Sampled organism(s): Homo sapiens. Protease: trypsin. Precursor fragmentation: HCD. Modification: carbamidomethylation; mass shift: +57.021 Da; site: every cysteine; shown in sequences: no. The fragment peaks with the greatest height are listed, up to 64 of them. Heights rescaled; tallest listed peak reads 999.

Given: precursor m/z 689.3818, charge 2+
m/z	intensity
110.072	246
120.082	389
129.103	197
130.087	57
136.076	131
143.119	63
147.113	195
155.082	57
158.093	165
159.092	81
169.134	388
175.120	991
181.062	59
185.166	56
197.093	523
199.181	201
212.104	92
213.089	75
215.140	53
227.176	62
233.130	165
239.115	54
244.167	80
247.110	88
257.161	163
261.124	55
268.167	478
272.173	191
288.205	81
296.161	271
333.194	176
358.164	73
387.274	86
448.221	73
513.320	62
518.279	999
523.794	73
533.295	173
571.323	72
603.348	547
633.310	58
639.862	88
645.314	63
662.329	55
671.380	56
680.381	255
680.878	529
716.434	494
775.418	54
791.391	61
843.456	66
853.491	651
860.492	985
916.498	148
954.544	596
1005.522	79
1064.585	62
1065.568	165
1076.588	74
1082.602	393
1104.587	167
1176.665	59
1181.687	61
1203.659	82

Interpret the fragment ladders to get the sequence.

Given a precursor m/z of 689.3818 and a charge of 2+, the neutral mass equals 1376.749 Da.

We read the y series from the C-terminus, starting from water plus a proton (19.018):
y1 175.120: +156.102 = R
y2 288.205: +113.085 = L/I
y3 387.274: +99.069 = V
y5 603.348: +216.074 = perhaps D + T, or E + S (order unknown)
y6 716.434: +113.086 = L/I
y7 853.491: +137.057 = H
y8 954.544: +101.053 = T
y9 1082.602: +128.058 = Q
The last y ion falls 295.15 short of MH+, which corresponds to a gap (residues unknown)

b ladder from the N-terminus, baseline proton = 1.007:
b ion 197.093: +196.086 = a gap (residues unknown)
b ion 296.161: +99.068 = V
b ion 662.329: +366.168 = a gap (residues unknown)
b ion 775.418: +113.089 = L/I

Sequence with mass gaps: [gap 196.086]VQTHL[gap 216.074]VLR. L is written for L/I.

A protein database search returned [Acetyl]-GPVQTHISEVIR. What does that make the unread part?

196.086 = [Acetyl]-GP (calculated 196.085)
216.074 = SE (calculated 216.075)
Peptide mass: 1376.741 Da (calculated).

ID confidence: secure, 99%
Fragment assignments: 110.072 H immonium | 158.093 y1-NH3 | 175.120 y1 | 197.093 b2 | 239.115 int. TH | 268.167 a3 | 288.205 y2 | 296.161 b3 | 387.274 y3 | 533.295 y9-NH3++ | 603.348 y5 | 639.862 y11++ | 662.329 b6 | 680.381 parent-H2O++ | 716.434 y6 | 775.418 b7 | 853.491 y7 | 954.544 y8 | 1064.585 y9-H2O | 1065.568 y9-NH3 | 1082.602 y9